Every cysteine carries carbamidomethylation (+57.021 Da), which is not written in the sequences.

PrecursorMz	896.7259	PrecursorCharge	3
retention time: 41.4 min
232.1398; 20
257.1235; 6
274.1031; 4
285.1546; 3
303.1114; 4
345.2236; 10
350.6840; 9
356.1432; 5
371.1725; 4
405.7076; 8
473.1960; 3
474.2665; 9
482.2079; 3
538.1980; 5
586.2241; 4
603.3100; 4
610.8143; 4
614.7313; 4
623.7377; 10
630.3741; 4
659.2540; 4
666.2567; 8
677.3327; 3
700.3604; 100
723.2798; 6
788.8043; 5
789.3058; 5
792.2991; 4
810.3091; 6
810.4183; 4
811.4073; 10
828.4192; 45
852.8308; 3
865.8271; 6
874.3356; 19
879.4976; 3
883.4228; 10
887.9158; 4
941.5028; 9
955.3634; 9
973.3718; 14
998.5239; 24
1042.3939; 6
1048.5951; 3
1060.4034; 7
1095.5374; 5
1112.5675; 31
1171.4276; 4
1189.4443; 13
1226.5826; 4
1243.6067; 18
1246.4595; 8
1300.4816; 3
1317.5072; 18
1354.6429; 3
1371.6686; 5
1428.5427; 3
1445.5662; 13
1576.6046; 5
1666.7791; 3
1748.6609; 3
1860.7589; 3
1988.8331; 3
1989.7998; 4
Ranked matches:
- (+43.01)-DNQHQGSYSEGAQMNGIQPEEIGR (firm, 99%)
Mods: carbamylation on the N-terminus; Molecular formula: C108H166N36O43S; Error: -2.7 ppm; Share of listed intensity explained: 89%; Bond coverage: 19 of 23
Fragment assignments: 232.1398 y2 | 345.2236 y3 | 474.2665 y4 | 603.3100 y5 | 700.3604 y6 | 350.6840 y6^2 | 828.4192 y7 | 941.5028 y8 | 998.5239 y9 | 1112.5675 y10 | 1243.6067 y11 | 1371.6686 y12 | 538.1980 b4 | 666.2567 b5 | 723.2798 b6 | 810.3091 b7 | 973.3718 b8 | 1060.4034 b9 | 1189.4443 b10 | 1246.4595 b11 | 623.7377 b11^2 | 1317.5072 b12 | 659.2540 b12^2 | 1445.5662 b13 | 1576.6046 b14 | 788.8043 b14^2 | 874.3356 b16^2 | 1860.7589 b17 | 405.7076 y7-H2O^2 | 1095.5374 y10-NH3 | 1226.5826 y11-NH3 | 1354.6429 y12-NH3 | 677.3327 y12-H2O^2 | 792.2991 b7-H2O | 955.3634 b8-H2O | 1042.3939 b9-H2O | 1171.4276 b10-H2O | 586.2241 b10-H2O^2 | 614.7313 b11-H2O^2 | 1300.4816 b12-NH3 | 1428.5427 b13-NH3 | 865.8271 b16-NH3^2 | 257.1235 int(GAQ) | 274.1031 int(SEG) | 285.1546 int(NGI) | 303.1114 int(MNG) | 356.1432 int(PEE) | 789.3058 b14^2 isotope

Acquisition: The specimen is from Homo sapiens. The sample: strain: BT-474; material: cultured breast cancer cells; extract: full proteome, hydrophilic strong anion exchange fractionation; fraction: 16. The protease here was trypsin. These are HCD spectra.